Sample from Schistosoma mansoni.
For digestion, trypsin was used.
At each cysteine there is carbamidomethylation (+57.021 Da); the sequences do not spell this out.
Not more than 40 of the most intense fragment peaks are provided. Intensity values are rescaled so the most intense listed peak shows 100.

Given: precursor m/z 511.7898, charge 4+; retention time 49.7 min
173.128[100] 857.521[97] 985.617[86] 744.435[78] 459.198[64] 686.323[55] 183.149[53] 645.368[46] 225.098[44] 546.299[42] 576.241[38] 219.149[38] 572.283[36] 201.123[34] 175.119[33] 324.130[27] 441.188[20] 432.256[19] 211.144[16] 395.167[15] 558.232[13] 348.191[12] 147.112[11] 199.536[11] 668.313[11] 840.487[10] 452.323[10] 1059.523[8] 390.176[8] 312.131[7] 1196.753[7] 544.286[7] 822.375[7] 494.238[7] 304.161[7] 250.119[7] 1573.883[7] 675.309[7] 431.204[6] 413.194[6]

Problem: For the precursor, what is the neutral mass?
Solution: A neutral mass of 2043.130 Da follows from (m/z − 1.00728) × 4.

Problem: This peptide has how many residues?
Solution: It contains 17 residues.

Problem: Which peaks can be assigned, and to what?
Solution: {"175.119": "y(1)+ +R", "304.161": "y(2)+ +E", "432.256": "y(3)+ +K", "546.299": "y(4)+ +N", "645.368": "y(5)+ +V", "744.435": "y(6)+ +V", "857.521": "y(7)+ +L", "985.617": "y(8)+ +K", "225.098": "b(2)+ +HS", "312.131": "b(3)+ +S", "459.198": "b(4)+ +F", "572.283": "b(5)+ +I", "686.323": "b(6)+ +N", "1059.523": "b(9)+ +YPI", "840.487": "y(7)-NH3+", "441.188": "b(4)-H2O+", "668.313": "b(6)-H2O+", "431.204": "a(4)+", "544.286": "a(5)+", "183.149": "internal-PI-CO", "211.144": "internal-PI", "348.191": "internal-SFI", "452.323": "internal-PIKL"}

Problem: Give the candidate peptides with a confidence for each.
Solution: HSSFINYPIKLVVNKER, probability 99%